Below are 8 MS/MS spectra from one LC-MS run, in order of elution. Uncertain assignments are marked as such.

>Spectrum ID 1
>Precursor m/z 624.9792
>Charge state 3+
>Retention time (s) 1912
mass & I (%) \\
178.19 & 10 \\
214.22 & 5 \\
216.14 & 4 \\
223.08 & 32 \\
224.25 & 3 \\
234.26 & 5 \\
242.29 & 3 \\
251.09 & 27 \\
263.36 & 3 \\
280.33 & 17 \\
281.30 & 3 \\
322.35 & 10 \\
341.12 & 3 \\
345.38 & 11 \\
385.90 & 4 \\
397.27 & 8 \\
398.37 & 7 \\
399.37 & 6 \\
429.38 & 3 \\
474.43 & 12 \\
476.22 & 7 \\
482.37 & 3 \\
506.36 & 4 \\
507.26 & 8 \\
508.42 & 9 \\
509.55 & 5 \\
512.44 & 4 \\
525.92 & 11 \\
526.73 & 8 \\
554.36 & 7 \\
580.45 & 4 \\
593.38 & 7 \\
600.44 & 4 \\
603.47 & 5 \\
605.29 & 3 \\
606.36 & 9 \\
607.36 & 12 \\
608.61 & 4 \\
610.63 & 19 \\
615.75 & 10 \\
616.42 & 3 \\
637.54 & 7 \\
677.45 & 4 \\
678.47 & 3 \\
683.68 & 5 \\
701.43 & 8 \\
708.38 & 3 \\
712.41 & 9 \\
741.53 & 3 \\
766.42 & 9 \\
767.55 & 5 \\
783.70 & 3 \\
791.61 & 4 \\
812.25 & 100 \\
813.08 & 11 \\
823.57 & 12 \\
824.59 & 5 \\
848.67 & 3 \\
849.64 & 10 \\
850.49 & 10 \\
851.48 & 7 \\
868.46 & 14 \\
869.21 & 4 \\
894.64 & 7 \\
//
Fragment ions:
| m/z | ion |
|---|---|
| 345.38 | y3 +VAR |
| 474.43 | y4 +E |
| 603.47 | y5 +E |
| 766.42 | y6 +Y |
| 894.64 | y7 +K |
| 525.92 | y8++ +R |
| 683.68 | y11++ +EAD |
| 812.25 | y13++ +AE[+57.0215] |
| 868.46 | y14++ +I |
| 322.35 | b3 +HIA |
| 508.42 | b4 +E[+57.0215] |
| 637.54 | b5 +E |
| 708.38 | b6 +A |
| 823.57 | b7 +D |
| 824.59 | b7 13C |
Sequences that fit:
1) HIAE[+57.0215]EADRKYEEVAR, probability 75%
2) HIAEE[+57.0215]ADRKYEEVAR, probability 5%
These differ only in where the modification sits.

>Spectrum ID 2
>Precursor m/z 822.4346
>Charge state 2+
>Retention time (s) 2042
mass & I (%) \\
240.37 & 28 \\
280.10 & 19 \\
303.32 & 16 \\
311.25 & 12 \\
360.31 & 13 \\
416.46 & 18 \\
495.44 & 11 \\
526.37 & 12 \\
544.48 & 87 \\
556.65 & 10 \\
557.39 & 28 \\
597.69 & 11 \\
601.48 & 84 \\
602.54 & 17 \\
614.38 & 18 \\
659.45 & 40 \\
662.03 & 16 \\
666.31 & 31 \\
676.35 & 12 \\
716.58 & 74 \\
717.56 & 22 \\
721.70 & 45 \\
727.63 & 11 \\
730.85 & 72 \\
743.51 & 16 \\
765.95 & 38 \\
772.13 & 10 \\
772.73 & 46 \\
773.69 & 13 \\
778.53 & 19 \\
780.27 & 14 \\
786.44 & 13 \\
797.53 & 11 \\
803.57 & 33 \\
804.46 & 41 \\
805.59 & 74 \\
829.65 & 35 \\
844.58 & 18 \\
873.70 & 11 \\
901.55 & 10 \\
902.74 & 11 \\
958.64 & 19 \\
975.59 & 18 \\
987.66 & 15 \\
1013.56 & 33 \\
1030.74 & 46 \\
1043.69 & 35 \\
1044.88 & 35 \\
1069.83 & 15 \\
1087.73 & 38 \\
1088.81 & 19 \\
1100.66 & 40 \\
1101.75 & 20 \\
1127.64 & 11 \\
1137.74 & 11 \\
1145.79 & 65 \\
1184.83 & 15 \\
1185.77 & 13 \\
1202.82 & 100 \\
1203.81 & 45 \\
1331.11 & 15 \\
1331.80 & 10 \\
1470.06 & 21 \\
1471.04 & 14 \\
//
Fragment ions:
| m/z | ion |
|---|---|
| 303.32 | y2 +KR |
| 416.46 | y3 +L |
| 544.48 | y4 +Q |
| 659.45 | y5 +D |
| 772.73 | y6 +I |
| 901.55 | y7 +E |
| 1030.74 | y8 +E |
| 1145.79 | y9 +D |
| 666.31 | y10++ +K[+57.0215] |
| 730.85 | y11++ +E |
| 765.95 | y12++ +A |
| 614.38 | b5 |
| 743.51 | b6 +E |
| 1100.66 | b9 +EID |
| 1470.06 | b12 +QLK |
| 526.37 | y4-H2O |
| 1127.64 | y9-H2O |
| 844.58 | a7 |
| 773.69 | y6 13C |
| 1101.75 | b9 13C |
| 1471.04 | b12 13C |
Sequences that fit:
1) IAEK[+57.0215]DEEIDQLKR, probability 45%
2) IAEKD[+57.0215]EEIDQLKR, probability 15%
3) IAEKDE[+57.0215]EIDQLKR, probability 5%
These differ only in where the modification sits.

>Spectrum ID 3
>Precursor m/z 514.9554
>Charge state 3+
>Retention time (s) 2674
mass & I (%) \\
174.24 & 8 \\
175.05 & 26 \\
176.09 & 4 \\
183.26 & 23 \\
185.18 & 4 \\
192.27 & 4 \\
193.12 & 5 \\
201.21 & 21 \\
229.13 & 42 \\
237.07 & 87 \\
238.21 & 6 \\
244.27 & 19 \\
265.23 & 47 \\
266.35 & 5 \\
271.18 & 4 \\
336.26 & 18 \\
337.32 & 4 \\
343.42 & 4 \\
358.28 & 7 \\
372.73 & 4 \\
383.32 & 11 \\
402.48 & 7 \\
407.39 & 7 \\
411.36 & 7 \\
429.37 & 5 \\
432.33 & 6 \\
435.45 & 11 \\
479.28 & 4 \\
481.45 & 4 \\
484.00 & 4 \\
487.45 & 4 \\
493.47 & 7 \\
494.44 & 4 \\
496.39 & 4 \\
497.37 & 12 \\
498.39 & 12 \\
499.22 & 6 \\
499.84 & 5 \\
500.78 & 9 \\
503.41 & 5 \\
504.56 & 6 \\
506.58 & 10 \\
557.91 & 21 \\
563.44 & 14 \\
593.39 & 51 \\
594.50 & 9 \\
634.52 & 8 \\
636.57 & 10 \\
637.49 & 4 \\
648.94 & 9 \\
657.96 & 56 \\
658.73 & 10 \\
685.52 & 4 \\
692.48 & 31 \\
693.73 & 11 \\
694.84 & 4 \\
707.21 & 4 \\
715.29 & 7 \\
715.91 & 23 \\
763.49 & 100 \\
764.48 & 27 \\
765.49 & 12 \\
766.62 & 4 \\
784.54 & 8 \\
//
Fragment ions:
| m/z | ion |
|---|---|
| 432.33 | y4 |
| 493.47 | y9++ |
| 557.91 | y10++ +E |
| 593.39 | y11++ +A |
| 657.96 | y12++ +E |
| 229.13 | b2 +LD |
| 648.94 | y12-H2O++ |
| 201.21 | a2 |
Sequences that fit:
1) LDEAEQLALKGGK[+43.0058]K, probability 35%
2) LDEAEQIALKGGK[+43.0058]K, probability 35%
3) LDEAEQLALK[+43.0058]GGKK, probability 10%

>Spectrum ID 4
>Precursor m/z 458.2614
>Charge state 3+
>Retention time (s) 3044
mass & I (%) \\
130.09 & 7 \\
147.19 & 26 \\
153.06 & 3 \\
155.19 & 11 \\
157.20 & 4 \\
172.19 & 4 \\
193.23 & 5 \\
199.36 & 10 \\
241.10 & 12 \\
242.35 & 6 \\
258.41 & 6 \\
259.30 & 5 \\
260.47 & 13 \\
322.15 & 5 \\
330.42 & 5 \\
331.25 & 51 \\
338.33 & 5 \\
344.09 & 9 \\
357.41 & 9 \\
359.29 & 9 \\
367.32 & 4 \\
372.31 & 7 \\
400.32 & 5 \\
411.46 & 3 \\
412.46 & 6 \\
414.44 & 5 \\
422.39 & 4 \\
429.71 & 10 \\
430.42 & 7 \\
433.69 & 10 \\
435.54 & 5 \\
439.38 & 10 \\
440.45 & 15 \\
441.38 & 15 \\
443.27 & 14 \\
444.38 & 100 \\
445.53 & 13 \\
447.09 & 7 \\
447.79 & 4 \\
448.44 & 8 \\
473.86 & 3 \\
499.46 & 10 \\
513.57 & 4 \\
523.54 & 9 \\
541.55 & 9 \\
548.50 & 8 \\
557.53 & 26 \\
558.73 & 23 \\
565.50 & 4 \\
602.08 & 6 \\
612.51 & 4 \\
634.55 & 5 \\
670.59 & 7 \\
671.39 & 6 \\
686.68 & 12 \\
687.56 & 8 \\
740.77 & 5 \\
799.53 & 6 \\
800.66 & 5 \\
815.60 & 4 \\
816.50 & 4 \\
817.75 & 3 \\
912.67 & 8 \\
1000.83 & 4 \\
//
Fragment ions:
| m/z | ion |
|---|---|
| 147.19 | y1 +K |
| 260.47 | y2 +L |
| 331.25 | y3 +A |
| 444.38 | y4 +I |
| 686.68 | y6 +EL |
| 344.09 | y6++ |
| 815.60 | y7 +E |
| 172.19 | b1 +[+43.0058]-K |
| 411.46 | b3-H2O |
| 412.46 | b3-NH3 |
| 541.55 | b4-NH3 |
| 548.50 | b9-H2O++ |
| 557.53 | y5 or b9++ |
| 445.53 | y4 13C |
Sequences that fit:
1) [+43.0058]-KKEEEELIALK, probability 70%
2) KK[+43.0058]EEEELIALK, probability 10%
3) K[+43.0058]KEEEELIALK, probability 10%
These differ only in where the modification sits.

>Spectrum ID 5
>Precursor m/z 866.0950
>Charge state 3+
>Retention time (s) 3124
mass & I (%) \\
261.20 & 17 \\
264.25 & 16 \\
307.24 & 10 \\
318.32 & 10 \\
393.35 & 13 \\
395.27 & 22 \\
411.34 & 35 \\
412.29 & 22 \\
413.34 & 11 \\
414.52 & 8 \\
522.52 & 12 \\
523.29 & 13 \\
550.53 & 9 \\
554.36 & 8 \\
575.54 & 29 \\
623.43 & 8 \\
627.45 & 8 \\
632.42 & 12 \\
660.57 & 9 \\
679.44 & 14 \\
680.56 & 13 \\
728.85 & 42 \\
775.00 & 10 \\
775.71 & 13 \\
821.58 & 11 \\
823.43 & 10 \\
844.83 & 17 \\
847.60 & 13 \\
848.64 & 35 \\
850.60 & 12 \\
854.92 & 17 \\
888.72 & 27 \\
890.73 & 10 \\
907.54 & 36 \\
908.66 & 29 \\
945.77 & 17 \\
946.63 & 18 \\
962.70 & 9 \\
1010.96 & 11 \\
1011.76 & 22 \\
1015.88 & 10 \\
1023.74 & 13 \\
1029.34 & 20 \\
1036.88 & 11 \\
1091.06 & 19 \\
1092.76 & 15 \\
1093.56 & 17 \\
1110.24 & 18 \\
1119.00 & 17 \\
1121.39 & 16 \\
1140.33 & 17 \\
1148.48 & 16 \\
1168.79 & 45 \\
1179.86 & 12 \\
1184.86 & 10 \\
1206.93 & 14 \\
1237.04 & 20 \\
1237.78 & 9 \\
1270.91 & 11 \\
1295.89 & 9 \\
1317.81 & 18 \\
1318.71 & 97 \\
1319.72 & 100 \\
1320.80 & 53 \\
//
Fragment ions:
| m/z | ion |
|---|---|
| 261.20 | y2 +NK |
| 575.54 | y5 +SQV |
| 775.71 | y7 +AE |
| 888.72 | y8 +I |
| 411.34 | y11+++ +RAD |
| 1023.74 | y18++ |
| 1237.78 | b10 |
| 1011.76 | b17++ |
| 1168.79 | b20++ +SQV |
| 1110.24 | b19-H2O++ |
Sequences that fit:
1) K[+58.0055]VQHELDEAEERADIAESQVNK, probability 35%

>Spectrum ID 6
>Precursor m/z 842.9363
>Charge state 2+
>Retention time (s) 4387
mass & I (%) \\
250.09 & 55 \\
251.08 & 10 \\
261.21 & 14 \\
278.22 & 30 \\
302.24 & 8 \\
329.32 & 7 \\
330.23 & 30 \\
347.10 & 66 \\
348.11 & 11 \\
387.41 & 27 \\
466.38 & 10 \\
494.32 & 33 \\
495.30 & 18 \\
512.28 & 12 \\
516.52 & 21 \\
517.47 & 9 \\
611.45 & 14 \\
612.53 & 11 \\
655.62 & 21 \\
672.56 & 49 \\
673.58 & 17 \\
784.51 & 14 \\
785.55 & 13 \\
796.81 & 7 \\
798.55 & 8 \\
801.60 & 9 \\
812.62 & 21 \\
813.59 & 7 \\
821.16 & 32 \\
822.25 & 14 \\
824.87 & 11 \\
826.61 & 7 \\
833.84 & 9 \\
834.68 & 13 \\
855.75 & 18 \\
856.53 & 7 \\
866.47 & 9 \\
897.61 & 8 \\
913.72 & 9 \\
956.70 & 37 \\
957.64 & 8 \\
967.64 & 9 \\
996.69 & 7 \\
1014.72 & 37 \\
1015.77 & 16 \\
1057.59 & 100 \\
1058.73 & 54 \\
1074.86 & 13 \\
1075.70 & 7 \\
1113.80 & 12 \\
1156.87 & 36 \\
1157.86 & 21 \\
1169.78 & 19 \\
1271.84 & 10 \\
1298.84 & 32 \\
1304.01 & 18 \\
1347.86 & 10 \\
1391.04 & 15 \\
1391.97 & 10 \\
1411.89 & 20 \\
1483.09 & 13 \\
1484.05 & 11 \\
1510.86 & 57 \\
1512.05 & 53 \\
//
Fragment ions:
| m/z | ion |
|---|---|
| 387.41 | y3 +IVR |
| 516.52 | y4 +E |
| 672.56 | y5 +R |
| 801.60 | y6 +E |
| 1074.86 | y9 +TTA |
| 278.22 | b2 +[+57.0215]-GY |
| 512.28 | b4 +SF |
| 611.45 | b5 +V |
| 1169.78 | b10 |
| 1298.84 | b11 +E |
| 1411.89 | b12 +I |
| 1510.86 | b13 +V |
| 655.62 | y5-NH3 |
| 784.51 | y6-NH3 |
| 347.10 | b3-H2O |
| 494.32 | b4-H2O |
| 866.47 | b8-H2O |
| 996.69 | b9-NH3 |
| 250.09 | a2 |
| 517.47 | y4 13C |
| 673.58 | y5 13C |
| 1075.70 | y9 13C |
| 1512.05 | b13 13C |
Sequences that fit:
1) [+57.0215]-GYSFVTTAEREIVR, probability 85%

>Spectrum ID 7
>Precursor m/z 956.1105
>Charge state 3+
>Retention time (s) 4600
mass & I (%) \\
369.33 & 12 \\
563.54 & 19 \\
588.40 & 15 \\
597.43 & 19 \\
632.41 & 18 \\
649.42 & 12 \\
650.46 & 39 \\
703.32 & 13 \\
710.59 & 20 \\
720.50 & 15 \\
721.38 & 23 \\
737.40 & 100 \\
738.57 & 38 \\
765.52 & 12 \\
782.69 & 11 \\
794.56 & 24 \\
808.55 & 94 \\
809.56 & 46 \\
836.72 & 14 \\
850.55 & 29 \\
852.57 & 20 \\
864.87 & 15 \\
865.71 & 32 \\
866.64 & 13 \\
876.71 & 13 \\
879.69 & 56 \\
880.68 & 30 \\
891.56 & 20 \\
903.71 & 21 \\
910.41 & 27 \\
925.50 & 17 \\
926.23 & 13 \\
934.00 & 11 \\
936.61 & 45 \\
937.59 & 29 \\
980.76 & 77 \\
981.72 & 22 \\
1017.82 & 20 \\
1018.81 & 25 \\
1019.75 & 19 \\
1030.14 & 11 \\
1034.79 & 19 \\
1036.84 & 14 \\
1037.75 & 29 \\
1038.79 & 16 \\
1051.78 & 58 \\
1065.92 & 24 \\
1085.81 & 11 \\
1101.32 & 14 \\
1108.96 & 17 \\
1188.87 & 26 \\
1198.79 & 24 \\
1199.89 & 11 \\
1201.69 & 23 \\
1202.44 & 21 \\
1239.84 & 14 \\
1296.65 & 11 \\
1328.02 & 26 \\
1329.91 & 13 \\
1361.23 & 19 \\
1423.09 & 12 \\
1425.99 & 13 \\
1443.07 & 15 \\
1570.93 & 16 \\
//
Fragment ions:
| m/z | ion |
|---|---|
| 563.54 | y5 |
| 650.46 | y6 +S |
| 737.40 | y7 +S |
| 808.55 | y8 +A |
| 879.69 | y9 +A |
| 980.76 | y10 +T |
| 1051.78 | y11 +A |
| 1198.79 | y12 +M[+15.9949] |
| 721.38 | y14++ +NE |
| 1570.93 | y15 +E |
| 588.40 | b4 |
| 850.55 | b6 +YV |
| 1034.79 | b8 +AL |
| 1425.99 | b11 +DFE |
| 1030.14 | b17++ |
| 1065.92 | b18++ +A |
| 1239.84 | b22++ |
| 720.50 | y7-NH3 |
| 903.71 | b7-H2O |
| 738.57 | y7 13C |
| 809.56 | y8 13C |
| 880.68 | y9 13C |
| 981.72 | y10 13C |
| 1199.89 | y12 13C |
Sequences that fit:
1) EK[+57.0215]LC[+57.0215]YVALDFENEM[+15.9949]ATAASSSSLEK, probability 30%
2) [+57.0215]-EKLC[+57.0215]YVALDFENEM[+15.9949]ATAASSSSLEK, probability 25%
3) E[+57.0215]KLC[+57.0215]YVALDFENEM[+15.9949]ATAASSSSLEK, probability 10%
These differ only in where the modification sits.

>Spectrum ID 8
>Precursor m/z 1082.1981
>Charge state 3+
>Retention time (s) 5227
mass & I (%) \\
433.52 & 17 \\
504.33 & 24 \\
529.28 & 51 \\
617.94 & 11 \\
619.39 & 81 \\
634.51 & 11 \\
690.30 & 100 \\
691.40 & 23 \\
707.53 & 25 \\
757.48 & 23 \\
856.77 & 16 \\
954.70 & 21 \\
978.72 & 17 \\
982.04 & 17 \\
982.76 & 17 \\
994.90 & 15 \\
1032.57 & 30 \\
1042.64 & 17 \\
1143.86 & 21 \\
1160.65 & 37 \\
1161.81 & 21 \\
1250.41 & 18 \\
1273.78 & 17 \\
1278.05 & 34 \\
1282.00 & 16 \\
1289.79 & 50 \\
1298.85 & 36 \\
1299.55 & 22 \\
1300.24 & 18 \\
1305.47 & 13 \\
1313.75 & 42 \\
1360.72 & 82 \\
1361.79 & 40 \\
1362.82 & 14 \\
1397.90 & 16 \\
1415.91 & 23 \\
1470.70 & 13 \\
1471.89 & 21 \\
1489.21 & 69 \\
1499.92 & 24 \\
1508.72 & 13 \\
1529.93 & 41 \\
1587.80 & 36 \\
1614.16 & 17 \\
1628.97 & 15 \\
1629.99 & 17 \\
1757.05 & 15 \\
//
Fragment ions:
| m/z | ion |
|---|---|
| 504.33 | y4 |
| 619.39 | y5 +D |
| 690.30 | y6 +A |
| 1032.57 | y9 +DNL |
| 1160.65 | y10 +Q |
| 1289.79 | y11 +E |
| 1360.72 | y12 +A |
| 1587.80 | y14 +VQ |
| 1499.92 | y26++ |
| 1529.93 | b13 |
| 1757.05 | b15 +QV |
| 978.72 | b17++ +QA |
| 1278.05 | b22++ |
| 1313.75 | b23++ +A |
| 1042.64 | b9-NH3 |
| 1397.90 | b25-H2O++ |
| 691.40 | y6 13C |
| 1161.81 | y10 13C |
| 1361.79 | y12 13C |
Sequences that fit:
1) M[+15.9949]VSLLQEKNDLQ[+0.9840]LQVQAEQDNLADAEER, probability 20%
2) M[+15.9949]VSLLQEKNDLQLQ[+0.9840]VQAEQDNLADAEER, probability 20%
3) M[+15.9949]VSLLQEKN[+0.9840]DLQLQVQAEQDNLADAEER, probability 15%
4) M[+15.9949]VSLLQEKNDLQLQVQAEQDNLADAEER selected as M+1, probability 15%

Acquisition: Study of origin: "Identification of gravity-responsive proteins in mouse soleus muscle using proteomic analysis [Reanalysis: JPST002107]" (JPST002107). The sample was prepared from Mus musculus. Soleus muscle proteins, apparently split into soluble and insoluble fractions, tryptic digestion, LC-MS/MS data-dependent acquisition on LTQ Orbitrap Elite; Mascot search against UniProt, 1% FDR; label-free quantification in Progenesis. Proteins were subjected to digestion with trypsin. Data were collected with CID fragmentation on LTQ Orbitrap Elite. Low-resolution MS/MS; allow 0.5 m/z on fragment masses.